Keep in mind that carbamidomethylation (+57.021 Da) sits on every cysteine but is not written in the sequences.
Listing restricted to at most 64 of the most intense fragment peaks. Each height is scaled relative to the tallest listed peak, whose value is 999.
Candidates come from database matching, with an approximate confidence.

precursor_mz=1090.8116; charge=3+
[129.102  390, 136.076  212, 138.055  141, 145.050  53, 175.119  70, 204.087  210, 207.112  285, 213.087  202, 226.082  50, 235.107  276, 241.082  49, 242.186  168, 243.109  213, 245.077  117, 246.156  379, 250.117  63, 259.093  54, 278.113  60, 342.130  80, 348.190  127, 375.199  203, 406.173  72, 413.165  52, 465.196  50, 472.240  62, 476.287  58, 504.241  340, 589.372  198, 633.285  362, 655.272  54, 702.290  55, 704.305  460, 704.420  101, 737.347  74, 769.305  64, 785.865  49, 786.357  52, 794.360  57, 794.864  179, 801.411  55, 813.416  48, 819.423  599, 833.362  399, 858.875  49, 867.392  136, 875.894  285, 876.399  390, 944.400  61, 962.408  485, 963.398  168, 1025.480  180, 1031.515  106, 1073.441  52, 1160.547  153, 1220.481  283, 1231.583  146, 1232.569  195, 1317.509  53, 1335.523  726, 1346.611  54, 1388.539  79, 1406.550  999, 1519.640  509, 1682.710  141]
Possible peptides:
1. RYRLDDPDEANQNYLADEEEEAEEEAR as its M+1 isotope [0.90]
Molecular formula: C134H201N39O57; Calculated monoisotopic mass: 3268.4029 Da; Matched intensity: 72%; Backbone bonds with an ion: 16 of 26; Protein: Protein ATP1B4 (ATP1B4, Q9UN42); Position in protein: 18-44; Measured neutral mass: 3269.413 Da (M+1 peak)
Ions assigned:
136.076  imm. Y
175.119  y1
213.087  internal-DP
241.082  internal-EE-H2O
243.109  internal-NQ
245.077  internal-DE
246.156  y2
250.117  internal-NY-CO
259.093  internal-EE
278.113  internal-NY
342.130  internal-PDE
348.190  internal-YLA
375.199  y3
406.173  internal-QNY
413.165  internal-PDEA
504.241  y4
633.285  y5
655.272  internal-PDEANQ
737.347  b12++
794.360  b13++
794.864  b13++ isotope
801.411  b6-H2O
819.423  b6
833.362  y7
867.392  b14-NH3++
875.894  b14++
876.399  b14++ isotope
944.400  y8-H2O
962.408  y8
1025.480  b17++
1073.441  y9-H2O
1160.547  b9
1220.481  y10
1231.583  b10
1317.509  y11-H2O
1335.523  y11
1388.539  y12-H2O
1406.550  y12
1519.640  y13
1682.710  y14

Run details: The sample analysed here came from Homo sapiens. Fragmented using HCD.